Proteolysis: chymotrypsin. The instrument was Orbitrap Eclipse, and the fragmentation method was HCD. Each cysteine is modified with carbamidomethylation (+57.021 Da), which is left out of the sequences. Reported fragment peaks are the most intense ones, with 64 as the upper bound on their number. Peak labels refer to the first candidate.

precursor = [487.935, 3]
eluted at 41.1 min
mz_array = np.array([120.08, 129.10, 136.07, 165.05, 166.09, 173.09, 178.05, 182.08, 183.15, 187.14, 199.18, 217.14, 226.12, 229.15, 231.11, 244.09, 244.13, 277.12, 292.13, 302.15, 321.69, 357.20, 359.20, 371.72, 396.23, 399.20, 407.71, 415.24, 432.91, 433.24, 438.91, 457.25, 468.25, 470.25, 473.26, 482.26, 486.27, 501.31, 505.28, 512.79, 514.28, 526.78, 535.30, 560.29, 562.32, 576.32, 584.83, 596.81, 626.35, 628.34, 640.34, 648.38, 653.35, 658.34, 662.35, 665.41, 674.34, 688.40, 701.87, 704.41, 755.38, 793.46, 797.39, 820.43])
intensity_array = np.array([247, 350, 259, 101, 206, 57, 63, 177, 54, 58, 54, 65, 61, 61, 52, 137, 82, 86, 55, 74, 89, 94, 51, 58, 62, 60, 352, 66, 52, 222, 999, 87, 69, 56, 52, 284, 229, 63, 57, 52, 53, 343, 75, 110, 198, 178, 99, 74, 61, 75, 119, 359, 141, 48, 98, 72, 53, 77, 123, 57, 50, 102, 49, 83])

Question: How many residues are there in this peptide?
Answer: 12 residues long.

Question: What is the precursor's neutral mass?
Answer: From (m/z − 1.00728) × 3 we get 1460.783 Da.

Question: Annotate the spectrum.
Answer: imm(F) = 120.08 | y1 = 166.09 | y2-NH3 = 277.12 | b5^2+ = 321.69 | b7-NH3^2+ = 399.20 | b7^2+ = 407.71 | b8^2+ = 457.25 | b4-H2O = 468.25 | precursor-NH3^3+ = 482.26 | b4 = 486.27 | b9-NH3^2+ = 526.78 | b9^2+ = 535.30 | b10-NH3^2+ = 576.32 | b10^2+ = 584.83 | y10^2+ = 596.81 | b11-NH3^2+ = 640.34 | y5 = 648.38 | y11^2+ = 653.35 | b7-NH3 = 797.39 | y7 = 820.43

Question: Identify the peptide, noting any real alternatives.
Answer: RITDRGDVRVQF (99%)

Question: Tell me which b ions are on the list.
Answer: b4, b5, b7, b8, b9 and b10.

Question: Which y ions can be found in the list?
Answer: y1, y5, y7, y10 and y11.